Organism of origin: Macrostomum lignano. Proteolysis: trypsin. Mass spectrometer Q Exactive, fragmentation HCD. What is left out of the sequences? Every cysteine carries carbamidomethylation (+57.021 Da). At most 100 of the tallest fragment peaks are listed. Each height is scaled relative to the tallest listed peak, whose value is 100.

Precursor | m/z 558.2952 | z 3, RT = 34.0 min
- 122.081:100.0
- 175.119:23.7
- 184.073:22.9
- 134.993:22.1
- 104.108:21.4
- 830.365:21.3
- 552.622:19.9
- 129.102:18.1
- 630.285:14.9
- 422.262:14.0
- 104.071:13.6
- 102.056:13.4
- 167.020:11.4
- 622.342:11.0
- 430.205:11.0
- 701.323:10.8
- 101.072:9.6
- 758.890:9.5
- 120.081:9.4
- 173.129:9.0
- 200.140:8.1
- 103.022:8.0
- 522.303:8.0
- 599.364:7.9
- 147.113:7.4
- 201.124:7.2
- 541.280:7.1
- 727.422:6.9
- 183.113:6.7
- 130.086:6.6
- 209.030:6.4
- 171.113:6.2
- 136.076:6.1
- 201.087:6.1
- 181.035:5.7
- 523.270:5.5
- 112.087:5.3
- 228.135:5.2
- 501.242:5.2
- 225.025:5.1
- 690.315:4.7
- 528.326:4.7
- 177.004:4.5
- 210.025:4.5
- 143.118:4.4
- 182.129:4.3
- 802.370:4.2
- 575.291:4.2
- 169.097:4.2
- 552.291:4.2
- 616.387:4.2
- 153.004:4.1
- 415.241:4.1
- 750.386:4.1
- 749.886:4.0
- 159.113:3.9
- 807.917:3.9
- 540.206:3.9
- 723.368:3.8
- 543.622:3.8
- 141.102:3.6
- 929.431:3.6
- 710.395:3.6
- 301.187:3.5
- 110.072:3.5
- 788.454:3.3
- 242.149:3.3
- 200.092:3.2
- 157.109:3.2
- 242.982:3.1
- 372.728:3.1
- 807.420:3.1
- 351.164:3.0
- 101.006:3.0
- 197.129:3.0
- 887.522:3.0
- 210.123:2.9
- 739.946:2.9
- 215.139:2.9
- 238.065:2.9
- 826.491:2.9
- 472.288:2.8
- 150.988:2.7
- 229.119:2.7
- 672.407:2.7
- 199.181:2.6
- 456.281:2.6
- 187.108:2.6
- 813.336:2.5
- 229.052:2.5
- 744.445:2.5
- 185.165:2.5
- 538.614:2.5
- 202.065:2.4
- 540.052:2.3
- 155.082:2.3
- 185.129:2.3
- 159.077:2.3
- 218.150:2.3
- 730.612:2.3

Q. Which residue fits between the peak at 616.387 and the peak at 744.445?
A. The gap amounts to 128.058; the matching residue is glutamine (Q) at residue mass 128.059.

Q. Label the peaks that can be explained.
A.
175.119 y1 +R
616.387 y5
744.445 y6 +Q
372.728 y6²⁺
422.262 y7²⁺ +V
522.303 y9²⁺ +AE
622.342 y11²⁺ +AE
723.368 y13²⁺ +SD
758.890 y14²⁺ +A
430.205 b4
501.242 b5 +A
630.285 b6 +E
701.323 b7 +A
351.164 b7²⁺
830.365 b8 +E
929.431 b9 +V
749.886 b14²⁺
157.109 y1-H2O
415.241 y3-NH3
528.326 y4-NH3
599.364 y5-NH3
727.422 y6-NH3
826.491 y7-NH3
813.336 b8-NH3
802.370 a8
552.291 p-H2O³⁺
552.622 p-NH3³⁺
101.072 Q immonium
102.056 E immonium
112.087 R-NH3 immonium
750.386 b14²⁺ iso1

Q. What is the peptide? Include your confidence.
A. RASDAEAEVQALTRR
Est. probability: 0.99
Also possible: none close

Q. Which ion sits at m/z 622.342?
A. Peak at m/z 622.342, assigned y11²⁺: the last 11 residues (AEAEVQALTRR), charge 2+.